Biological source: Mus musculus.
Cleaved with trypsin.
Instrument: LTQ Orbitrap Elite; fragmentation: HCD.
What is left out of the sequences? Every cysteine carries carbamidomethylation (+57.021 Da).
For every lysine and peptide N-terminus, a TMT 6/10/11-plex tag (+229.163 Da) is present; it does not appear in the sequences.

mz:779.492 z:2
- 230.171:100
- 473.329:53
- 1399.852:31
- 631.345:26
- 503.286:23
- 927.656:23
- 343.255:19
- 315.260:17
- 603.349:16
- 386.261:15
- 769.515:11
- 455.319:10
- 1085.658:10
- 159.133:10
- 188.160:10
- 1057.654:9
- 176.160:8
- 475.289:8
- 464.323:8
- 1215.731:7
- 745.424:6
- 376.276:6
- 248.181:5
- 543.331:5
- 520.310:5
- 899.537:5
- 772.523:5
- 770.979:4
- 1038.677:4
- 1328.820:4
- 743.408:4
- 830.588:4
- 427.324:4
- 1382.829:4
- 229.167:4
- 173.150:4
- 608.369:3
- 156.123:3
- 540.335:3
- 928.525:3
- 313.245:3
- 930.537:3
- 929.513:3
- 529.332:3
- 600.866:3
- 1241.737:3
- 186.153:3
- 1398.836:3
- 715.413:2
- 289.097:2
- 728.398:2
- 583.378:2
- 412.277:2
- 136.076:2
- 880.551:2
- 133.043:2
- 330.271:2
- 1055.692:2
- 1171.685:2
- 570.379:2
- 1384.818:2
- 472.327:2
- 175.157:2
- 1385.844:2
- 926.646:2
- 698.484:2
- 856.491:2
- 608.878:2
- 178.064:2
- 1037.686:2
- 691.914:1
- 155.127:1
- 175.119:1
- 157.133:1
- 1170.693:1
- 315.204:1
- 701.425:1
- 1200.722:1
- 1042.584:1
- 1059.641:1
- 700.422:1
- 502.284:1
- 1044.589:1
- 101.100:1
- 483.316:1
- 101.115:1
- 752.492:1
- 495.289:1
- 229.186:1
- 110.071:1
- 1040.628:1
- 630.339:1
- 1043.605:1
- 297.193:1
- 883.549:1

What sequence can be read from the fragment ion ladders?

With a charge of 2+, the precursor at m/z 779.492 amounts to 1556.969 Da as a neutral molecule.

Here is the y series, read from the C-terminus and starting from water plus a proton (19.018):
y1 376.276: +357.258 = K(+229.16)
y2 473.329: +97.053 = P
y3 830.588: +357.259 = K(+229.16)
y5 1055.692: +225.104 = a mass that would fit P + Q
y6 1215.731: +160.039 = C(+57.02)
How far from the last y ion to MH+? 342.25 = L/I with the terminal +229.16

b ions, from the N-terminus, starting at a proton (1.007):
b1 343.255: +342.248 = L/I with the terminal +229.16
b2 503.286: +160.031 = C(+57.02)
b3 631.345: +128.059 = Q
b4 728.398: +97.053 = P
b5 1085.658: +357.260 = K(+229.16)
Last b ion to MH+ minus water: 454.31 = a mass that would fit K(+229.16) + P

The peptide LCQPKPK is the match, with a theoretical mass of 1556.968 Da. The mass differences alone cannot distinguish L from I.

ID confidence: secure
What each peak is: y1 (376.276) | y2 (473.329) | y3 (830.588) | y4++ (464.323) | y5 (1055.692) | y6 (1215.731) | y6++ (608.369) | b1 (343.255) | b2 (503.286) | b3 (631.345) | b4 (728.398) | b5 (1085.658) | b5++ (543.331) | y2-H2O (455.319) | y5-NH3 (1038.677) | a1 (315.260) | a2 (475.289) | a3 (603.349) | a5 (1057.654) | parent-NH3++ (770.979) | int(CQ) (289.097) | int(QPK) (583.378) | int(CQPK) (743.408) | immonium C(cam) (133.043) | intact tag (230.171)